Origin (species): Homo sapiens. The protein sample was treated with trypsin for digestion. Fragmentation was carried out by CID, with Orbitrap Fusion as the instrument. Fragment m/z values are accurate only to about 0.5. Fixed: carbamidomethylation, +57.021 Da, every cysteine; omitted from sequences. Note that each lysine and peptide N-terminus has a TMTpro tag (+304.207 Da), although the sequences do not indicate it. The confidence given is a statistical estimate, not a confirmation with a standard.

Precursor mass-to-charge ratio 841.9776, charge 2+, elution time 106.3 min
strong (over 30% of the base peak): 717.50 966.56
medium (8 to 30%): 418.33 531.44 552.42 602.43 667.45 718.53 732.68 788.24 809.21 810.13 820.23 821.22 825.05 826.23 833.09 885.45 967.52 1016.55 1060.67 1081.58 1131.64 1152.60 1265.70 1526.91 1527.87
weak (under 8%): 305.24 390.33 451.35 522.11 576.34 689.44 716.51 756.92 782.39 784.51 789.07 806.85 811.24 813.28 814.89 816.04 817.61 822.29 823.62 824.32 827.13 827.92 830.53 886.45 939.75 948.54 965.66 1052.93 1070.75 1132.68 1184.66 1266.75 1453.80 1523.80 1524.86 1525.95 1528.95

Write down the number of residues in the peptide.
Length: 10 residues.

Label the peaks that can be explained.
451.35 y1, 552.42 y2, 667.45 y3, 782.39 y4, 966.56 y6, 1081.58 y7, 1152.60 y8, 1265.70 y9, 418.33 b1, 531.44 b2, 602.43 b3, 717.50 b4, 1016.55 b7, 1131.64 b8, 948.54 y6-H2O, 390.33 a1, 689.44 a4, 833.09 precursor-H2O++, 718.53 b4 isotope, 967.52 y6 isotope, 1132.68 b8 isotope, 1266.75 y9 isotope

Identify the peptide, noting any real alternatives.
ILADPSDDTK
Confidence in the match: high

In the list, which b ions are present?
b1, b2, b3, b4, b7 and b8.

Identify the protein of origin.
Epiplakin (EPPK1, P58107), residues 1717 to 1726.

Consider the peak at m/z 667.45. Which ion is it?
It is y3 at m/z 667.45: the last 3 residues (DTK), charge 1+.